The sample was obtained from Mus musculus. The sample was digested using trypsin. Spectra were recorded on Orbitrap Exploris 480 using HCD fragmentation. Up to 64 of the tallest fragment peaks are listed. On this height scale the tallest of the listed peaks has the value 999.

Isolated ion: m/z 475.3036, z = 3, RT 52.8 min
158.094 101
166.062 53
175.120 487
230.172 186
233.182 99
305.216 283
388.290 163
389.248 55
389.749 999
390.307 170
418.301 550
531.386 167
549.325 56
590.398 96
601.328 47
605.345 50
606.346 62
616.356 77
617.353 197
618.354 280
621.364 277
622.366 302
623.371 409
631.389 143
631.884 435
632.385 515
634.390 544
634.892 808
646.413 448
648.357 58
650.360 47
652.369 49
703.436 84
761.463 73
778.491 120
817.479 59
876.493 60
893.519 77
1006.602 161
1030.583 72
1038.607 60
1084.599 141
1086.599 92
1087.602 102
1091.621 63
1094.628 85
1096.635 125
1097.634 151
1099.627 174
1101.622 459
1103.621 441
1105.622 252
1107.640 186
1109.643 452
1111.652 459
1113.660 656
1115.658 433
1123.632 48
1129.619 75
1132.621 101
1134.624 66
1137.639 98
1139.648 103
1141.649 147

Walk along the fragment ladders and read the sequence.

The precursor's neutral mass is 1422.889 Da, given m/z 475.3036 and charge 3+.

y series (read from the C-terminus; start 19.018, water plus a proton):
y1 175.120: +156.102 = R
y 778.491: +603.371 = a gap that this step does not resolve
y 893.519: +115.028 = D
y 1006.602: +113.083 = L/I
From the last y ion to the whole peptide (MH+): 417.29 = L/I with the terminal +304.21

From the N-terminus, the b series, with one proton (1.007) as its origin:
b1 418.301: +417.294 = L/I with the terminal +304.21
b2 531.386: +113.085 = L/I
b3 646.413: +115.027 = D
b4 703.436: +57.023 = G
b5 817.479: +114.043 = N
MH+ minus water minus the last b ion: 588.41 = tentatively K(+304.21) + R, order unknown

The complement of y 175.120 lies 432.30 from b 817.479: K(+304.21)

For the matched peptide, (tmtpro)-ILDGNK(tmtpro)R, the calculated mass is 1422.880 Da. Note that the steps do not separate L from I.

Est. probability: 99%
Peak identities:
175.120 → y1
778.491 → y4
389.749 → y4^2+
893.519 → y5
1006.602 → y6
418.301 → b1
531.386 → b2
646.413 → b3
703.436 → b4
817.479 → b5
158.094 → y1-NH3
590.398 → y2-NH3
761.463 → y4-NH3
876.493 → y5-NH3
390.307 → a1
305.216 → cleaved tag